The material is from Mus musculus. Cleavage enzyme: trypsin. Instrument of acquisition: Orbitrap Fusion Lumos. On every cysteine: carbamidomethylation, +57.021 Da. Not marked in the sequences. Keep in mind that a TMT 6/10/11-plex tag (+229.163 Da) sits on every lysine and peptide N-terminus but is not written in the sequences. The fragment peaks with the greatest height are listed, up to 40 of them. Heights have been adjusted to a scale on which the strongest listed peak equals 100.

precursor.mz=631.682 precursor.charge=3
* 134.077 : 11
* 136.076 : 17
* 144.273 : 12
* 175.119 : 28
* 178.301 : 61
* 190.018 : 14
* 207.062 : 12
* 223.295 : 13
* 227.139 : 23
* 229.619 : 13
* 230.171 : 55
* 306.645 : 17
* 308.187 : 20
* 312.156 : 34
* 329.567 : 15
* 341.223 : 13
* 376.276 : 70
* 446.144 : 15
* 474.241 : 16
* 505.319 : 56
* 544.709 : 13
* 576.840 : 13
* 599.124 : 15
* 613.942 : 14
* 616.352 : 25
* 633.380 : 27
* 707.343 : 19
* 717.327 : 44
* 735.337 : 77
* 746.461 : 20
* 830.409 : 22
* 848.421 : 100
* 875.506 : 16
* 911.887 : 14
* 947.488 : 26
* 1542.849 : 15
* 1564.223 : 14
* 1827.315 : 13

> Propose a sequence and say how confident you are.
1. EDSSSLVAELQEK - 0.99

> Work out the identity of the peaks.
b6 = 848.421, b5 = 735.337, y1 = 376.276, y2 = 505.319, tag ion = 230.171, b5-H2O = 717.327, y3 = 633.380, b7 = 947.488, y3-NH3 = 616.352, b6-H2O = 830.409, y3-H2O++ = 308.187, y4 = 746.461, a5 = 707.343, y5 = 875.506, b2 = 474.241

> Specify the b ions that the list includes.
b2, b5, b6 and b7.